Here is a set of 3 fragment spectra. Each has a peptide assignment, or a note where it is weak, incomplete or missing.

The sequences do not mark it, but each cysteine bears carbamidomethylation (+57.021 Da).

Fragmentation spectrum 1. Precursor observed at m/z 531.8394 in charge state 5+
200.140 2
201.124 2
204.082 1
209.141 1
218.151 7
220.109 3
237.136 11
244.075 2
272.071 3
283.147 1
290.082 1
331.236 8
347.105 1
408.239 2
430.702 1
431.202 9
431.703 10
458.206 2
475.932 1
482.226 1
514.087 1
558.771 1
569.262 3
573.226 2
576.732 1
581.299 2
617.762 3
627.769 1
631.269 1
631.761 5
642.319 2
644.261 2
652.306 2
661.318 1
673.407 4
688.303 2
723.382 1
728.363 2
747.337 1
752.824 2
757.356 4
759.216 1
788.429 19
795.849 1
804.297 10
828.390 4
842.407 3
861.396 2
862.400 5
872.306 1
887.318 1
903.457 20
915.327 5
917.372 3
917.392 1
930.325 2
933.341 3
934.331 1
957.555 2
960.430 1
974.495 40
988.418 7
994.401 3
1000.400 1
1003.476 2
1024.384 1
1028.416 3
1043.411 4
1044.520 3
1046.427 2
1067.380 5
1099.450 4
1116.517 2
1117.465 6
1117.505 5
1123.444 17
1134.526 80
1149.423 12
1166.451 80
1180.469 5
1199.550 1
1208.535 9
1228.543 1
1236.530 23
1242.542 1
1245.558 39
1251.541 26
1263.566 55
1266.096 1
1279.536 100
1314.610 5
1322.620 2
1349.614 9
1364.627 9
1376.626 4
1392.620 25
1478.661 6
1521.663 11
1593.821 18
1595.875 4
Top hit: VHK[Carbamyl]ECCHGDLLECADDRADLAK (prob. 80%) or [Carbamyl]-VHKECCHGDLLECADDRADLAK (prob. 5%)
The peaks do not settle the modification site.
Source protein: Albumin (ALB, P02769)
Matched peaks under the best match:
200.140: y2-H2O
201.124: y2-NH3
209.141: a2
218.151: y2
237.136: b2
272.071: internal EC-H2O
290.082: internal EC
331.236: y3
347.105: internal CAD
408.239: b3
631.269: b10-H2O++
631.761: b10-NH3++
673.407: y6
688.303: b11-NH3++
752.824: b12-NH3++
788.429: y7
903.457: y8
974.495: y9
994.401: b7
1116.517: y10-H2O
1117.505: y10-NH3
1134.526: y10
1149.423: b9-NH3
1166.451: b9
1245.558: y11-H2O
1251.541: a10
1263.566: y11
1279.536: b10
1364.627: a11
1392.620: b11
1521.663: b12

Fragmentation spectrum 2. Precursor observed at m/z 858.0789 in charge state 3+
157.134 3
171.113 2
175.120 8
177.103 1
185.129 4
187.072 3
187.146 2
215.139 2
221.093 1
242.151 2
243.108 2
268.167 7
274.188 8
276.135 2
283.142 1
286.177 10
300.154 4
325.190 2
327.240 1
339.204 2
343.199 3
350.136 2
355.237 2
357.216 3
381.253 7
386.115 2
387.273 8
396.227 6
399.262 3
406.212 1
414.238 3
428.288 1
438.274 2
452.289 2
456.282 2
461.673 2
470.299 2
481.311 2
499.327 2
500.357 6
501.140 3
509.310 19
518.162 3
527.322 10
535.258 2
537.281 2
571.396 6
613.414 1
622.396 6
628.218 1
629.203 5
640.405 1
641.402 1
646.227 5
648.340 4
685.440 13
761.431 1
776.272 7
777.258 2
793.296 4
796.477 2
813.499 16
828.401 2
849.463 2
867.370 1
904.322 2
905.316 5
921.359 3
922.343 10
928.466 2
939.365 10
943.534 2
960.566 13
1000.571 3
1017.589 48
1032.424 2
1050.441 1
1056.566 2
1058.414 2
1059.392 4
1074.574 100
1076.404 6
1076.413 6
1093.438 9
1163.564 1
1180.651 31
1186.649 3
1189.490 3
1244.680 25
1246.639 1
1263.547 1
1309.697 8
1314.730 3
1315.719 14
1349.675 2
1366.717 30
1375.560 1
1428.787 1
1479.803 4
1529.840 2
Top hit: QNCDQFEK[Carbamyl]LGEYGFQNALIVR (prob. 90%)
Chemical formula: C112H170N32O36S
Calculated mass: 2571.2176 Da
Backbone bonds with an ion: 17 of 20
Source protein: Albumin (ALB, P02769)
Matched peaks:
157.134: internal AL-CO
171.113: internal LG
175.120: y1
185.129: internal AL
187.072: internal GE
221.093: internal YG
243.108: b2
274.188: y2
276.135: internal QF
300.154: internal LGE
350.136: internal GEY
386.115: b3-NH3
387.273: y3
396.227: internal EK[Carbamyl]L-H2O
414.238: internal EK[Carbamyl]L
500.357: y4
501.140: b4-NH3
571.396: y5
628.218: b5-H2O
629.203: b5-NH3
646.227: b5
685.440: y6
776.272: b6-NH3
793.296: b6
796.477: y7-NH3
813.499: y7
904.322: b7-H2O
905.316: b7-NH3
922.343: b7
943.534: y8-NH3
960.566: y8
1017.589: y9
1076.413: b8-NH3
1093.438: b8
1180.651: y10
1189.490: b9-NH3
1263.547: b10
1309.697: y11
1366.717: y12
1375.560: b11-NH3
1479.803: y13

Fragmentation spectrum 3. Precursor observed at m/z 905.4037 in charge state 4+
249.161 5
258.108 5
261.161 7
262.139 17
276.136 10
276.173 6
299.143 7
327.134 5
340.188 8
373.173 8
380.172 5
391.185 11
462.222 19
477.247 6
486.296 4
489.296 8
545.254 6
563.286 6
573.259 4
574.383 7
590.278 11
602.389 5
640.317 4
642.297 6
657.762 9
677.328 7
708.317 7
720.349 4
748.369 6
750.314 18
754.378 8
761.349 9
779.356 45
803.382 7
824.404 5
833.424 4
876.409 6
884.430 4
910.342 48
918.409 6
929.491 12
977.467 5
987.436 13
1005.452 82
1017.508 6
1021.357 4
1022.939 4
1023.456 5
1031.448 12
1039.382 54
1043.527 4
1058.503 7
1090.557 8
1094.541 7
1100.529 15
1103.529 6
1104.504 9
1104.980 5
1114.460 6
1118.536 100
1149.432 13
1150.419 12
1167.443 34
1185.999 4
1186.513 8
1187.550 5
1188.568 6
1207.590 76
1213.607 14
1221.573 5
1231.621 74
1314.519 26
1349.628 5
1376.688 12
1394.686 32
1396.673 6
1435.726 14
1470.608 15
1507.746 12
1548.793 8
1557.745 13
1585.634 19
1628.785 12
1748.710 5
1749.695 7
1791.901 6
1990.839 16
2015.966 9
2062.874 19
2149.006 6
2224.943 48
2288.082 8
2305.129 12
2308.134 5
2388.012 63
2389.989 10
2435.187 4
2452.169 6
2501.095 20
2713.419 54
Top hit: HPYFYAPELLYYANKYN[Deamidated]GVFQECCQAEDK (prob. 99%)
Chemical formula: C166H228N38O50S2
Calculated mass: 3617.5908 Da
Backbone bonds with an ion: 23 of 28
Source protein: Albumin (ALB, P02769)
Matched peaks:
258.108: internal QE
262.139: y2
276.136: internal FQ
299.143: internal YY-CO
327.134: internal YY
340.188: internal PEL
373.173: y3-H2O
380.172: b3-H2O
391.185: y3
462.222: y4
477.247: internal YANK
545.254: b4
573.259: y5-NH3
590.278: y5
642.297: internal PYFYA
657.762: y10++
708.317: b5
750.314: y6
761.349: b6-H2O
779.356: b6
876.409: b7
910.342: y7
987.436: b8-H2O
1005.452: b8
1017.508: b16++
1022.939: y17-NH3++
1031.448: y17++
1039.382: y8
1100.529: b9-H2O
1103.529: b18++
1118.536: b9
1149.432: y9-H2O
1150.419: y9-NH3
1167.443: y9
1185.999: y19-NH3++
1213.607: b10-H2O
1231.621: b10
1314.519: y10
1376.688: b11-H2O
1394.686: b11
1470.608: y12
1557.745: b12
1585.634: y13
1628.785: b13
1748.710: y14
1990.839: y16
2015.966: b16-H2O
2149.006: b17
2224.943: y18
2288.082: b19-NH3
2305.129: b19
2388.012: y19
2452.169: b20
2501.095: y20

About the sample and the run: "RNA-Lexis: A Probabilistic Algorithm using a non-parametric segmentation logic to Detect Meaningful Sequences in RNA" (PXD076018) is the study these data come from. Sample organism: Homo sapiens. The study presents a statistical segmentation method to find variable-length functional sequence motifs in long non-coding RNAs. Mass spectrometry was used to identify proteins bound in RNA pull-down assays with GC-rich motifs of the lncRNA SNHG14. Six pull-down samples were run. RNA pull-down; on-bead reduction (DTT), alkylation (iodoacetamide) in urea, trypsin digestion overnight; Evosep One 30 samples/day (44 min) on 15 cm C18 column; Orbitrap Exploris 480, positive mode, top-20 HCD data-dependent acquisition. The protease here was trypsin. MS instrument: Orbitrap Exploris 480. Multiply charged fragments may be listed at their singly charged m/z, since the data were charge-deconvoluted.